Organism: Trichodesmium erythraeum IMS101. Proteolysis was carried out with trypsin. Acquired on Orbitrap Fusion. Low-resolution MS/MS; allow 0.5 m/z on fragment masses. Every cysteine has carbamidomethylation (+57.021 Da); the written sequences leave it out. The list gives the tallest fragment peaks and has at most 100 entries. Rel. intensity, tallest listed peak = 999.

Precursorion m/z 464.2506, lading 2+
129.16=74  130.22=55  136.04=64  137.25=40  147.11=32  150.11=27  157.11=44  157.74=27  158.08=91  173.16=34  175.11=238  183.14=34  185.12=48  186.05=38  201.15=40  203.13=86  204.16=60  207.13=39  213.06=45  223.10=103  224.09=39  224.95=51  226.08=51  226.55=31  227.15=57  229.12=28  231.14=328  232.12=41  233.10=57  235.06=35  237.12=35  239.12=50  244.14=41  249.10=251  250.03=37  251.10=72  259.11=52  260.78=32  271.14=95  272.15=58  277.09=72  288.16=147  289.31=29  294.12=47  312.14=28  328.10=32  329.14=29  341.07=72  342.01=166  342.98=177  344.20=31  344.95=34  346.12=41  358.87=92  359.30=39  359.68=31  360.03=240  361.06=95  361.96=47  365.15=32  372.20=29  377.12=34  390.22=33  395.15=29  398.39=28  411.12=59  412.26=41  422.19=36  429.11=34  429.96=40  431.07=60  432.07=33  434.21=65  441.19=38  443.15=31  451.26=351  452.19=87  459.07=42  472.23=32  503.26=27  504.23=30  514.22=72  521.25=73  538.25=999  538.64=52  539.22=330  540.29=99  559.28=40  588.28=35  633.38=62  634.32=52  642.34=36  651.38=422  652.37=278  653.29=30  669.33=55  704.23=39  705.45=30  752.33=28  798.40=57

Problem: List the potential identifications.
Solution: EFLSYLR
Probability correct: 0.99

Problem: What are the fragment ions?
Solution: 136.04 [immonium Y], 157.11 [y1-H2O], 158.08 [y1-NH3], 175.11 [y1], 249.10 [a2], 259.11 [b2-H2O], 271.14 [y2-NH3], 277.09 [b2], 288.16 [y2], 372.20 [b3-H2O], 390.22 [b3], 434.21 [y3-NH3], 451.26 [y3], 452.19 [y3 iso1], 521.25 [y4-NH3], 538.25 [y4], 633.38 [y5-H2O], 651.38 [y5], 798.40 [y6]

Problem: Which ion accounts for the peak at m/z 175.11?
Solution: Assignment for m/z 175.11: y1, i.e. the last residue (R), charge 1+.

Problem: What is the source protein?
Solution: Radical SAM (Tery_4964, Q10V46), residues 462 to 468.

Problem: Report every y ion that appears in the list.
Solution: y1, y2, y3, y4, y5 and y6.